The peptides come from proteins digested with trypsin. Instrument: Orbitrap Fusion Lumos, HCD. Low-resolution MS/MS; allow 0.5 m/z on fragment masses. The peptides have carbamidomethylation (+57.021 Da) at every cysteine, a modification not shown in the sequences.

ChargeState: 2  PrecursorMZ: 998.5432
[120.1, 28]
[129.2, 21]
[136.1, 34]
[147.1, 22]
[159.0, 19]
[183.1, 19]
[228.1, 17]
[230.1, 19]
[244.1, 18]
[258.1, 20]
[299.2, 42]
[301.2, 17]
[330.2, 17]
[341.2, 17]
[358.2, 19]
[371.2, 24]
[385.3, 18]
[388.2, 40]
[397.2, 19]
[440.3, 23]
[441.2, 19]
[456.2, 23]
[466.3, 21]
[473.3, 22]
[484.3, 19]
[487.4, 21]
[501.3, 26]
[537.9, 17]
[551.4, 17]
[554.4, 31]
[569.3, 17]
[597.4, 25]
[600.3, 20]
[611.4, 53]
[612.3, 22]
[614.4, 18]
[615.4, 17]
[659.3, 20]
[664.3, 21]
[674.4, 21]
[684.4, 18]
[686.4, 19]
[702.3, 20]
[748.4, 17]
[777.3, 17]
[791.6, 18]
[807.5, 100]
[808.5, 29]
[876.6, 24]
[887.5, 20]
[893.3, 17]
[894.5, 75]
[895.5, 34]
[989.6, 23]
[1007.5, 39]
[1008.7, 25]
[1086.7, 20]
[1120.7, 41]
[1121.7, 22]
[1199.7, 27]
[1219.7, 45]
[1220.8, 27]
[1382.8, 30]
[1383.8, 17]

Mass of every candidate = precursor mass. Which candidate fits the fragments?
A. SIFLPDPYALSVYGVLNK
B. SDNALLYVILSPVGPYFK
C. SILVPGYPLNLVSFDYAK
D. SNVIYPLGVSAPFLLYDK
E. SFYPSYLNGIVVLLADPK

B, i.e. SDNALLYVILSPVGPYFK. Count the b and y ions that match: 2 for A, 16 for B, 1 for C, 6 for D and 3 for E.

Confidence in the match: 99%
Assignments: 120.1 = imm F; 129.2 = y1-H2O; 136.1 = imm Y; 147.1 = y1; 299.2 = b3-H2O; 371.2 = b4-NH3; 388.2 = b4; 440.3 = y3-NH3; 473.3 = a5; 484.3 = b5-NH3; 501.3 = b5; 554.4 = y4; 597.4 = b6-NH3; 611.4 = y5; 612.3 = y5 iso1; 614.4 = b6; 748.4 = y13++; 777.3 = b7; 807.5 = y7; 808.5 = y7 iso1; 876.6 = b8 or y8-H2O; 894.5 = y8; 895.5 = y8 iso1; 1007.5 = y9; 1008.7 = y9 iso1; 1120.7 = y10; 1121.7 = y10 iso1; 1219.7 = y11; 1220.8 = y11 iso1; 1382.8 = y12; 1383.8 = y12 iso1